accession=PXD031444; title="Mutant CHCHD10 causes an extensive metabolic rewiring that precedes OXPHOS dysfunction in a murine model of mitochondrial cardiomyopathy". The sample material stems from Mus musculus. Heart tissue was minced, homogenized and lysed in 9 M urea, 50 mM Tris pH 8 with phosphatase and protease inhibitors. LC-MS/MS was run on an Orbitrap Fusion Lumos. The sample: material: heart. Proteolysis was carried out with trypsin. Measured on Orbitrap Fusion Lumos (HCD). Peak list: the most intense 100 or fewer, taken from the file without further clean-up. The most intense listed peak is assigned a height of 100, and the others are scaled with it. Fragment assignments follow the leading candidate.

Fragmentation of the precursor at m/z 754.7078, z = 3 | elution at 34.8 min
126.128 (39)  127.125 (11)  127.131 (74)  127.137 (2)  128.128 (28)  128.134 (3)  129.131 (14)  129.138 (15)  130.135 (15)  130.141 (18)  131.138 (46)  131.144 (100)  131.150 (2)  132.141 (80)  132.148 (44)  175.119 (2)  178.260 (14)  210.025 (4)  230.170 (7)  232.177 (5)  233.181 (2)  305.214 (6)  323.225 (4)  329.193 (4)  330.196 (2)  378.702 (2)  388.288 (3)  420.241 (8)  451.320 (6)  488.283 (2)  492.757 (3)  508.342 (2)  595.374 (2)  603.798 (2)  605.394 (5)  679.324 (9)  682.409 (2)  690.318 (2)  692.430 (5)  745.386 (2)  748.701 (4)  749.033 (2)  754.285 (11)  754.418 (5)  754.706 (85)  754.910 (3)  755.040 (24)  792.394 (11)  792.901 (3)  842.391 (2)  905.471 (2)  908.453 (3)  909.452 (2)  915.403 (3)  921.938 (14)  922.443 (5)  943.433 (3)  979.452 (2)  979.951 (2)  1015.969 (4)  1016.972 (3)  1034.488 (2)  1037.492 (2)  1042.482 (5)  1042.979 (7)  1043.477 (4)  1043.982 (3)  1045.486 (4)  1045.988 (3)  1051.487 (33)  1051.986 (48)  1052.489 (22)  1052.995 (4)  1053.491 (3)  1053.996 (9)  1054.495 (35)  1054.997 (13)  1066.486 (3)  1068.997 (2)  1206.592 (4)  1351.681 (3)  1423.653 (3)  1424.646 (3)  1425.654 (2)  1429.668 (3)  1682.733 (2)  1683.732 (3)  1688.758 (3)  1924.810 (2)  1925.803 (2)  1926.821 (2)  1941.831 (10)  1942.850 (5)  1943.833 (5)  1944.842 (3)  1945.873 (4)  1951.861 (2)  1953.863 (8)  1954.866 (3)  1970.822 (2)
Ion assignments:
m/z 451.320: y_1 +K(tmtpro)
m/z 595.374: y_3 +GS
m/z 682.409: y_4 +S
m/z 1206.592: y_9
m/z 603.798: y_9++
m/z 792.394: y_12++ +YTI
m/z 921.938: y_15++ +SGD
m/z 420.241: b_1 +(tmtpro)-D
m/z 679.324: b_4 +SGD
m/z 842.391: b_5 +Y
m/z 943.433: b_6 +T
m/z 748.701: p-H2O+++
m/z 754.706: p+++
m/z 305.214: tag ion
m/z 126.128: reporter
m/z 127.125: reporter
m/z 127.131: reporter
m/z 127.137: reporter
m/z 128.128: reporter
m/z 128.134: reporter
m/z 129.131: reporter
m/z 129.138: reporter
m/z 130.135: reporter
m/z 130.141: reporter
m/z 131.138: reporter
m/z 131.144: reporter
m/z 131.150: reporter
m/z 132.141: reporter
m/z 132.148: reporter
m/z 749.033: p-H2O+++ iso1
m/z 755.040: p+++ iso1
m/z 792.901: y_12++ iso1
m/z 922.443: y_15++ iso1
Peptide call: (tmtpro)-DSGDYTITAENSSGSK(tmtpro) + a sodium ion in place of a proton (+21.982 Da) (site open) (90%)
Protein: Titin (Ttn, A2ASS6)